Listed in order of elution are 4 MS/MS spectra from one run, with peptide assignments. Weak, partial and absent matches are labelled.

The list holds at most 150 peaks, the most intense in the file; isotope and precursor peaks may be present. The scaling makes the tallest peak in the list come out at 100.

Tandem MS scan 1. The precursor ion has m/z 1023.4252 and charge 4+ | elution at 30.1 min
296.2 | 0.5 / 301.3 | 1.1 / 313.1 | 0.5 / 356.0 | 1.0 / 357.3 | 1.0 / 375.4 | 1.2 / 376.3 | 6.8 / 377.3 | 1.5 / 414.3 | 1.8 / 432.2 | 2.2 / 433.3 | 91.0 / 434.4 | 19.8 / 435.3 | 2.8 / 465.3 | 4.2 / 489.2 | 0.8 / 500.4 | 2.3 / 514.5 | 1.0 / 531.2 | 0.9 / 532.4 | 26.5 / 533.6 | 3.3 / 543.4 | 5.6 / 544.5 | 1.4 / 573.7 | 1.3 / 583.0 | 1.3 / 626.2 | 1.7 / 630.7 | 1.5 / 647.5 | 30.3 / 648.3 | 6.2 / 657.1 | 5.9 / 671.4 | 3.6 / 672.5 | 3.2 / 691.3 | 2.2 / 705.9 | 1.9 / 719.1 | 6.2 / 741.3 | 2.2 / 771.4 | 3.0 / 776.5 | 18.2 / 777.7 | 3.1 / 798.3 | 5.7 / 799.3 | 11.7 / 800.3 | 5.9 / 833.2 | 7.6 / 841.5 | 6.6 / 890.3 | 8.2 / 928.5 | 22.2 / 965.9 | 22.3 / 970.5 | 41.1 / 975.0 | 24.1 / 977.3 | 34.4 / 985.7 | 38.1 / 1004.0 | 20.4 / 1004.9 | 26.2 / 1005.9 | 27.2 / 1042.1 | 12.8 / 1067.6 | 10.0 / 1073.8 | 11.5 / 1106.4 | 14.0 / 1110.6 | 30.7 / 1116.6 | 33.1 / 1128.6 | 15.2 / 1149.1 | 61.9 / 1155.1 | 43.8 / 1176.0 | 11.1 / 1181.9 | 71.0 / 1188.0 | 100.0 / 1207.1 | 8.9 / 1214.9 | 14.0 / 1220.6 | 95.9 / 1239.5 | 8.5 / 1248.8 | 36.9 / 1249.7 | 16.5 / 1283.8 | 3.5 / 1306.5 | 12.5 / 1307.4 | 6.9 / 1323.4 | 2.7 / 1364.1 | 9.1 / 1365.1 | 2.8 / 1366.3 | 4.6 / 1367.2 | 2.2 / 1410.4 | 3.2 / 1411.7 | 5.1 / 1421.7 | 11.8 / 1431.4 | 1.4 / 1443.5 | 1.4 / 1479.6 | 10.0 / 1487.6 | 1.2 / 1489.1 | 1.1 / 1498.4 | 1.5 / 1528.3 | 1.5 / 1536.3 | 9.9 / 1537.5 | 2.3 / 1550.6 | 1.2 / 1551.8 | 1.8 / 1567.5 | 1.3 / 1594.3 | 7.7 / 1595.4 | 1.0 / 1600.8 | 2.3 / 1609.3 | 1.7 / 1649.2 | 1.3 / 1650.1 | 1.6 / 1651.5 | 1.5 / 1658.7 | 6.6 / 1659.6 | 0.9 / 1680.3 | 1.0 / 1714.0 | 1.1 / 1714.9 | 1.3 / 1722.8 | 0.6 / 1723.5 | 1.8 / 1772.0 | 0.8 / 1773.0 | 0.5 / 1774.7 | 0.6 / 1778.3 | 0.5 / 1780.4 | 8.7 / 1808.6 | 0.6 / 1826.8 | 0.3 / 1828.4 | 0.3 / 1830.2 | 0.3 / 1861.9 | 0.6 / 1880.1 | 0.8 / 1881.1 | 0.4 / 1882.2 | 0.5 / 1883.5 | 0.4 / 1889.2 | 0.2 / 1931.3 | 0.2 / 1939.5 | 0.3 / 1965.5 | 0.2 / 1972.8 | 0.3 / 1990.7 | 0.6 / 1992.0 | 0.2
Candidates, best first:
1. [TMT6plex]-ALEQQEAES[Phospho]DS[Phospho]SDTEEK[TMT6plex]DDDDDDEEDVGK[TMT6plex] (0.60)
2. [TMT6plex]-ALEQQEAES[Phospho]DSS[Phospho]DTEEK[TMT6plex]DDDDDDEEDVGK[TMT6plex] (0.30)
Labelled peaks for the first candidate:
y2	433.3
b17^2+	1248.8
y13^2+	977.3
b8-H2O	1110.6
y4	647.5
y3	532.4
b6	928.5
y2 isotope	434.4
y5	776.5
b8	1128.6
y15^2+	1106.4
b18^2+	1306.5
b11-H3PO4	1479.6
b22^2+	1536.3
b26^2+	1780.4
b17-H2O^2+	1239.5
y1	376.3
b13-H3PO4^2+	841.5
y4 isotope	648.3
y12^2+	798.3
b3	543.4
b4	671.4
y3 isotope	533.6
b7^2+	500.4
y22-H2O^2+	1537.5
y1 isotope	377.3
b3 isotope	544.5

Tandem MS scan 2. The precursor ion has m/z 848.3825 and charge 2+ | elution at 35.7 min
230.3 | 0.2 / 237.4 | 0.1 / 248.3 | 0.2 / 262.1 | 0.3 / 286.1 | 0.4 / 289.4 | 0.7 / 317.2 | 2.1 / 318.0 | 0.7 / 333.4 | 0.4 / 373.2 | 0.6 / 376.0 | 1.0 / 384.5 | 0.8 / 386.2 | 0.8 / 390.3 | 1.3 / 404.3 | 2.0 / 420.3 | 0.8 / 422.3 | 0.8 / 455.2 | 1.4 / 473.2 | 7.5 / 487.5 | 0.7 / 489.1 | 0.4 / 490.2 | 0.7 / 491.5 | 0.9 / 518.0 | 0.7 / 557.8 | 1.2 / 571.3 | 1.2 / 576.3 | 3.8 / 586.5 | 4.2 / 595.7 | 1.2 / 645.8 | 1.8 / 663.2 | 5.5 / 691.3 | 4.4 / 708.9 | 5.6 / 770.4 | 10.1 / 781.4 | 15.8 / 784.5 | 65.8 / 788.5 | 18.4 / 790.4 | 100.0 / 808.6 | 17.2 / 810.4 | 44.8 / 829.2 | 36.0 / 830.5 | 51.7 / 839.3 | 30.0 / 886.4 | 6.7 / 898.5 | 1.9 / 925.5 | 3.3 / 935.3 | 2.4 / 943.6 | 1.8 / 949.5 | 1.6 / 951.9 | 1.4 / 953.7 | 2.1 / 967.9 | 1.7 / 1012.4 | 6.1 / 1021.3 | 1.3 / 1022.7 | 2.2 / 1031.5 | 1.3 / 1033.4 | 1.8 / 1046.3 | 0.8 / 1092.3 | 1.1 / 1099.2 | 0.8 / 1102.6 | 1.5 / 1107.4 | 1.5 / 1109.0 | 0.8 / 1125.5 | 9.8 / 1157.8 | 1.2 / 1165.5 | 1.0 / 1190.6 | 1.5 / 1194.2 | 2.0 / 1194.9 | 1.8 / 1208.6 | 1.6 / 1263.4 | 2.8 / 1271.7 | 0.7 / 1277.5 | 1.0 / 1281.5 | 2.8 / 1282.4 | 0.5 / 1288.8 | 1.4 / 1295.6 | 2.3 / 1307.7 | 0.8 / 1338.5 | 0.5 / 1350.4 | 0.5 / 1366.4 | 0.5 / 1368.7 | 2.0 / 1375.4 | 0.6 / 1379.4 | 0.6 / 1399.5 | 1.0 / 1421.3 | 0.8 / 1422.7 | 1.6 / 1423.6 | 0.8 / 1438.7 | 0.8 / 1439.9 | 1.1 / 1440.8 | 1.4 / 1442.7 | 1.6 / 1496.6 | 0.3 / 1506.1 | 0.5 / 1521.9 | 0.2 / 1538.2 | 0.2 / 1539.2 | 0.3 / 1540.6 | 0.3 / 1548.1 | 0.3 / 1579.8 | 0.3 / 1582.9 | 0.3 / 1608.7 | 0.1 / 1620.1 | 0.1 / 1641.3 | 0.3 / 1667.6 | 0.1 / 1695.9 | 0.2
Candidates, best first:
1. [TMT6plex]-SSS[Phospho]LSDFSWSQR (0.95)
Chemical formula: C67[13C]4H108N18[15N]O27P
Labelled peaks:
y6	810.4
parent-H2O^2+	839.3
b6-H3PO4	788.5
y9	1125.5
b3-H3PO4	473.2
b6	886.4
y8	1012.4
y5	663.2
b4-H3PO4	586.5
y4	576.3
y7	925.5
y11-H3PO4	1281.5
b7-H3PO4	935.3
b10-H3PO4	1295.6
b8-H3PO4	1022.7
b1	317.2
b2	404.3
b9-H3PO4	1208.6
y11-H3PO4 isotope	1282.4

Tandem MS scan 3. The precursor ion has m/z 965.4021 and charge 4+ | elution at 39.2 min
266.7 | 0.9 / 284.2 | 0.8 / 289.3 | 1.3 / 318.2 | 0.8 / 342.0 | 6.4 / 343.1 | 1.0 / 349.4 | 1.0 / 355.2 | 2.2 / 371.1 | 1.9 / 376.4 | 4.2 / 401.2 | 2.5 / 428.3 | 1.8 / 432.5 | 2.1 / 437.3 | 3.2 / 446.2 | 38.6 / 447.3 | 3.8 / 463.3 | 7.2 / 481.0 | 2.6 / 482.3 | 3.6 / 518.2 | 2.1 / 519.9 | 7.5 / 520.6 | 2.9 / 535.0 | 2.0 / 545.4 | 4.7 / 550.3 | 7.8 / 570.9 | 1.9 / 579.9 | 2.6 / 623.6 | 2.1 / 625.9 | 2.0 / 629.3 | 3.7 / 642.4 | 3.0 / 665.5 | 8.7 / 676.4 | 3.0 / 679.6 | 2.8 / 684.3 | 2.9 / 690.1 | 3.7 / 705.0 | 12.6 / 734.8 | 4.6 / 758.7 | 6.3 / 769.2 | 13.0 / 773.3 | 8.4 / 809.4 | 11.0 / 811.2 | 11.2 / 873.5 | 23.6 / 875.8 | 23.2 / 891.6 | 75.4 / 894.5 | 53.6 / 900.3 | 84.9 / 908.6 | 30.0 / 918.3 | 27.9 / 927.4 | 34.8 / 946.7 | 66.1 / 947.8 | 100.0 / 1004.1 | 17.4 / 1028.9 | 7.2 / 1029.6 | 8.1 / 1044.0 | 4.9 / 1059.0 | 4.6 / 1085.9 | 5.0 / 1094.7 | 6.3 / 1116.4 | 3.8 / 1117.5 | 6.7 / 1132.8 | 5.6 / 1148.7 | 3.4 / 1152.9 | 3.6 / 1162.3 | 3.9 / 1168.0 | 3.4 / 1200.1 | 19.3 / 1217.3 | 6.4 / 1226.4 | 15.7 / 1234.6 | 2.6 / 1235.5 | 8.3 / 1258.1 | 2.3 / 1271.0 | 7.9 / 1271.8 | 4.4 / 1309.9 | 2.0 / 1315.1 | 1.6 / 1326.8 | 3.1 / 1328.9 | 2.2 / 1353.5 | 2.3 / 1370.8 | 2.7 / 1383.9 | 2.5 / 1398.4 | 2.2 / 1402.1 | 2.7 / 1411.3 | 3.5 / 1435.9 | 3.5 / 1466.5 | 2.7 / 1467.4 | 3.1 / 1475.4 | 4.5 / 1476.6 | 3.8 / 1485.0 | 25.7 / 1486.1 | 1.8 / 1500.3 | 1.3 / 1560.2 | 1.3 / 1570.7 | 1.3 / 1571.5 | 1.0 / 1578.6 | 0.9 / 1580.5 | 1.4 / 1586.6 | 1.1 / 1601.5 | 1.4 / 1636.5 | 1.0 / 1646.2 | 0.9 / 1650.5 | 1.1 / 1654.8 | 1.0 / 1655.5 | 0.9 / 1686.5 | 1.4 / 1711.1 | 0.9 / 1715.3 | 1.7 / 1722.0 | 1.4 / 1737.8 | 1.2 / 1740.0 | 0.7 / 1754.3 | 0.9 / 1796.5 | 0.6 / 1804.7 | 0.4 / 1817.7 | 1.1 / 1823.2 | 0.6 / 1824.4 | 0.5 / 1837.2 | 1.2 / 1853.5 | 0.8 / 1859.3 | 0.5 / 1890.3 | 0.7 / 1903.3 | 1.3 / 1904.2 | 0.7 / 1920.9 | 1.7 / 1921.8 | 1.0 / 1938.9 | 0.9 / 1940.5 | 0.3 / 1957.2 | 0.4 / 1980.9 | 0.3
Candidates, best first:
1. [TMT6plex]-T[Phospho]DSFSSMTSDSDTTS[Phospho]PTGQQPSDAFPEDSSK[TMT6plex] (0.30)
2. [TMT6plex]-TDS[Phospho]FSSMTSDSDTTS[Phospho]PTGQQPSDAFPEDSSK[TMT6plex] (0.10)
3. [TMT6plex]-TDSFS[Phospho]SMTSDSDTTS[Phospho]PTGQQPSDAFPEDSSK[TMT6plex] (0.05)
4. [TMT6plex]-TDSFSS[Phospho]MTSDSDTTS[Phospho]PTGQQPSDAFPEDSSK[TMT6plex] (0.05)
Labelled peaks for the first candidate:
y6	891.6
y6^2+ or y2-NH3	446.2
b25^2+	1485.0
y6-H2O	873.5
b20^2+	1226.4
y12^2+	769.2
y11^2+	705.0
y4	665.5
b9-H2O	1235.5
y3	550.3
y7^2+	519.9
y2	463.3
y18^2+	1094.7
y17^2+	1044.0
y1	376.4
b25-H3PO4^2+	1435.9
b24^2+	1411.3
b23-H3PO4^2+	1326.8
b24-H2O^2+	1402.1
b16-H3PO4	1938.9

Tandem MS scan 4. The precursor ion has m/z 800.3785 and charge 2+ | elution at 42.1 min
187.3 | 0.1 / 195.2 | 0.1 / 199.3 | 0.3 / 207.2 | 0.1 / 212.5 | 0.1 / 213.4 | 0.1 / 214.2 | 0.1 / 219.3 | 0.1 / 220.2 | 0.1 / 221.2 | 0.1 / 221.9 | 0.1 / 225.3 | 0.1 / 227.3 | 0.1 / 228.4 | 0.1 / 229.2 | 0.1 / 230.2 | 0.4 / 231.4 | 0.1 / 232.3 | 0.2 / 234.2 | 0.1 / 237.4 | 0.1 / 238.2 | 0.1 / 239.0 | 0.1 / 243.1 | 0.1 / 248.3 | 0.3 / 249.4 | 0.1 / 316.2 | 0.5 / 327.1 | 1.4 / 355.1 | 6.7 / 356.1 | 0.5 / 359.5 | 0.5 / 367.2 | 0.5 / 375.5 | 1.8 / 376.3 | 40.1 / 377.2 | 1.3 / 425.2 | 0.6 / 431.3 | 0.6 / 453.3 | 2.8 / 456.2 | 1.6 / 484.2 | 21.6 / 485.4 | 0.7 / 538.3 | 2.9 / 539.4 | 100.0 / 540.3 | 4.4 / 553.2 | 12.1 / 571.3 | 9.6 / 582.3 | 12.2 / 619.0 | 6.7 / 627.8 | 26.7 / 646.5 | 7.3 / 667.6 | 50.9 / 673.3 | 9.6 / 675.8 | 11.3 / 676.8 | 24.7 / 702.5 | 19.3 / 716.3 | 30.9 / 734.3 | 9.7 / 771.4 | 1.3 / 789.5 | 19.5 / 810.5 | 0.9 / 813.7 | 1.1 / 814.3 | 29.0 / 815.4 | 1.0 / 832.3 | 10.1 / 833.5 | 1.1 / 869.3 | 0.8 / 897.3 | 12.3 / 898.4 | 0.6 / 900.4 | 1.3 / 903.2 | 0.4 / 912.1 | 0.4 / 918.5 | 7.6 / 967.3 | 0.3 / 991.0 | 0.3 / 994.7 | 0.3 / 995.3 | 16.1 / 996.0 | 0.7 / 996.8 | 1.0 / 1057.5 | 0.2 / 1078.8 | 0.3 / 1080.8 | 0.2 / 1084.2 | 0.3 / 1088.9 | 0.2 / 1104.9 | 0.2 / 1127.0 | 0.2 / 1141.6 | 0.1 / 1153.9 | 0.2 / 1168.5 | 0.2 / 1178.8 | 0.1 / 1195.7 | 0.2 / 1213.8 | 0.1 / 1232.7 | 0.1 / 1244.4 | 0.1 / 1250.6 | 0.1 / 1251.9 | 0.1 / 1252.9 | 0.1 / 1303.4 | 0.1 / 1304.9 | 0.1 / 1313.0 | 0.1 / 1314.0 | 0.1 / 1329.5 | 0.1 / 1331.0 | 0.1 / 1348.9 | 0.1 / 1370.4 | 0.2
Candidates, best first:
1. [TMT6plex]-TQY[Phospho]S[Phospho]TRVVTR (0.20)
2. [TMT6plex]-T[Phospho]QYS[Phospho]TRVVTR (0.15)
3. [TMT6plex]-TQYS[Phospho]TRVVT[Phospho]R (0.10)
4. [TMT6plex]-TQY[Phospho]STRVVT[Phospho]R (0.10)
Labelled peaks for the first candidate:
b3	702.5
y8^2+	571.3
b4-H3PO4	771.4

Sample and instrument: Organism of origin: Homo sapiens. The study asks which protein expression and phosphorylation changes follow microtubule depolymerization by vincristine in G1-phase primary acute lymphoblastic leukemia cells. Elutriated G1 cells were treated with vehicle or vincristine for 12 h, with or without palbociclib pretreatment to block death induction, in biological triplicate and measured by TMT-multiplexed phosphoproteomics and total proteomics. For digestion, trypsin was used. Acquisition was done on Orbitrap Fusion Lumos. Fragment m/z values are accurate only to about 0.5.